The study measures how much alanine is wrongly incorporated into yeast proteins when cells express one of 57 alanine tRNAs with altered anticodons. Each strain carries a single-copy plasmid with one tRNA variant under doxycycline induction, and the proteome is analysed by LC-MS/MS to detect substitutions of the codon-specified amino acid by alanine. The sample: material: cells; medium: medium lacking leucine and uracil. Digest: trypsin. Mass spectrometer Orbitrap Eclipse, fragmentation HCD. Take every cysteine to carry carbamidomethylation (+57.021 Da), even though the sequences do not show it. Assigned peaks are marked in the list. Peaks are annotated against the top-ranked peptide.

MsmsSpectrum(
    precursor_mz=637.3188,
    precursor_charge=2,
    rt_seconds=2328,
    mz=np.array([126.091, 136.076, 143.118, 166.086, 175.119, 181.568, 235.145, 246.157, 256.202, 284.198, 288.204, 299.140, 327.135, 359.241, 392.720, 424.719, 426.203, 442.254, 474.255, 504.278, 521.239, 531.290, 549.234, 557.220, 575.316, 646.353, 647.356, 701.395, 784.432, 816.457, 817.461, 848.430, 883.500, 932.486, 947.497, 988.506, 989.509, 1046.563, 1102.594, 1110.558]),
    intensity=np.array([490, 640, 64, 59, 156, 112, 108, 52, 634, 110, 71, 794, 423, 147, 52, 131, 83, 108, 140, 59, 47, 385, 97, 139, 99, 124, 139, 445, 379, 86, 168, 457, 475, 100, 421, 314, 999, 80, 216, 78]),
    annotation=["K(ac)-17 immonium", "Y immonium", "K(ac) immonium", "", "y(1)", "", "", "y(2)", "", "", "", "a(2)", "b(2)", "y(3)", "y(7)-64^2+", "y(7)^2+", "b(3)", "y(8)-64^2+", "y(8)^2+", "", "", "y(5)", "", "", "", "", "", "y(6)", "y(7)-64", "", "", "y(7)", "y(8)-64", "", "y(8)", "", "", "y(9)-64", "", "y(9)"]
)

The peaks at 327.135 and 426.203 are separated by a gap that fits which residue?
Gap of 99.068 observed, consistent with residue mass 99.068 for valine (V).

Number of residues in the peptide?
10 residues long.

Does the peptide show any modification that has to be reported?
Yes, it bears oxidation on M4 and acetylation on K5.

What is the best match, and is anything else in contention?
YYVM[Oxidation]K[Acetyl]GDLAR
Conf.: almost certain, 99%